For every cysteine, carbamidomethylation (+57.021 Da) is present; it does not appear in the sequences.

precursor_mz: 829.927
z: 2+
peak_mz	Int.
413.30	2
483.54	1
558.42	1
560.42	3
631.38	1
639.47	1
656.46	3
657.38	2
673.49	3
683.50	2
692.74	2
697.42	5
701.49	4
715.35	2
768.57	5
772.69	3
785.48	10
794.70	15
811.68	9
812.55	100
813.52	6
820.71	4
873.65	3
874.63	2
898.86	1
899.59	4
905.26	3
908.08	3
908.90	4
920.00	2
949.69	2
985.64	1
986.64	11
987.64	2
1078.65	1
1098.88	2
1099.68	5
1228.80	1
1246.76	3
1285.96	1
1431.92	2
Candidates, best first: {"NINAFLSSEEATNLK[+8.0142]": "99%"}
PTMs: a heavy SILAC label on K15
Molecular formula: C65[13C]6H115N17[15N]2O26
Monoisotopic mass: 1657.8403 Da
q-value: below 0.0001
Measured neutral mass: 1657.839 Da
Interpreted peaks: 812.55: y_7, 986.64: y_9, 813.52: y_7 M+1, 1099.68: y_10, 899.59: y_8, 1246.76: y_11, 656.46: b_6-NH3, 673.49: b_6, 560.42: b_5, 683.50: y_6, 987.64: y_9 M+1, 413.30: b_4

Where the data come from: Taxon: Staphylococcus aureus subsp. aureus str. Newman. Recorded for this sample: strain: Newman; material: cells; medium: chemically defined medium without methionine; treatment: methionine addition after methionine deprivation; dose: 10 mM methionine. The peptides come from proteins digested with trypsin. Fragment tolerance: 0.5 m/z.